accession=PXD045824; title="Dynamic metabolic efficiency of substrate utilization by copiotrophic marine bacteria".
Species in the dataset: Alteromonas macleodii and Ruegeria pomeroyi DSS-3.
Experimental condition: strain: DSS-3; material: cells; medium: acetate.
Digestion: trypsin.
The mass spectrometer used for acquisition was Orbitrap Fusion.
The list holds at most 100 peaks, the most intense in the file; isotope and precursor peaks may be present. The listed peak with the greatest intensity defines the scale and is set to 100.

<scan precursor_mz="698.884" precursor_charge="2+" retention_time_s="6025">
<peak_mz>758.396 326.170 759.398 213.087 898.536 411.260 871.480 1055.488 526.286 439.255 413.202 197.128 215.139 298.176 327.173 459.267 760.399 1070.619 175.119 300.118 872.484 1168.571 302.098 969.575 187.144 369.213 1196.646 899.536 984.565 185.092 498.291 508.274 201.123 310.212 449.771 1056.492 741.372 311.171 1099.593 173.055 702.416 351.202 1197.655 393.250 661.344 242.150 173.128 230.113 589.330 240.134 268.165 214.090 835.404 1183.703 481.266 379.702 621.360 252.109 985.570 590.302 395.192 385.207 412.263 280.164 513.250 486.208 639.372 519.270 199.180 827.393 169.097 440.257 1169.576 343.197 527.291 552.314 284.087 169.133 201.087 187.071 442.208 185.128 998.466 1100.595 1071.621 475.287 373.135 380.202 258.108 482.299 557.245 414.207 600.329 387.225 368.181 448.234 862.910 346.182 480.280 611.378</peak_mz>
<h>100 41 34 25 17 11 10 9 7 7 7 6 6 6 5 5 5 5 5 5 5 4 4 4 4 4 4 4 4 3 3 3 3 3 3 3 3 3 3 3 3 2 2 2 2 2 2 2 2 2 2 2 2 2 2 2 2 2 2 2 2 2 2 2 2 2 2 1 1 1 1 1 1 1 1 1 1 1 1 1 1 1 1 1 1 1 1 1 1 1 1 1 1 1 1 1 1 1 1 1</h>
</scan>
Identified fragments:
ion	m/z
y8	758.396
int. PDL	326.170
y8 iso1	759.398
int. PD	213.087
y9	871.480
b5	526.286
int. PDLI	439.255
b4	413.202
b3	298.176
int. PDL iso1	327.173
y8 iso2	760.399
y1	175.119
int. SPD	300.118
y9 iso1	872.484
y12	1196.646
y10	984.565
int. SP	185.092
a5	498.291
b5-H2O	508.274
b2	201.123
y8-NH3	741.372
int. PAAA	311.171
y11	1099.593
y12 iso1	1197.655
y7	661.344
a2	173.128
int. PAA	240.134
int. PD iso1	214.090
y8^2	379.702
b6-H2O	621.360
y10 iso1	985.570
y6	590.302
b4-H2O	395.192
a4	385.207
b3-H2O	280.164
int. PAAAMA	513.250
b6	639.372
y5	519.270
int. PA	169.097
int. PDLI iso1	440.257
b5 iso1	527.291
int. PAAAM	442.208
y11 iso1	1100.595
y8^2 iso1	380.202
b4 iso1	414.207
y4	448.234
a6	611.378
Peptide candidates:
#1 LSPDLIPAAAMAAR | high, 99%
Mods: none; Formula: C61H105N17O18S; Explained intensity: 69%; Backbone bonds with an ion: 10 of 13; Organism: Ruegeria pomeroyi
Likely also present: DGEAASFGGHIGYNFDLGNR, charge 3, m/z 699.65; its peaks: b2 173.055, b3 302.098, y3 346.182, b4 373.135, y4 459.267, y7 835.404, y8 998.466, y9 1055.488, y10 1168.571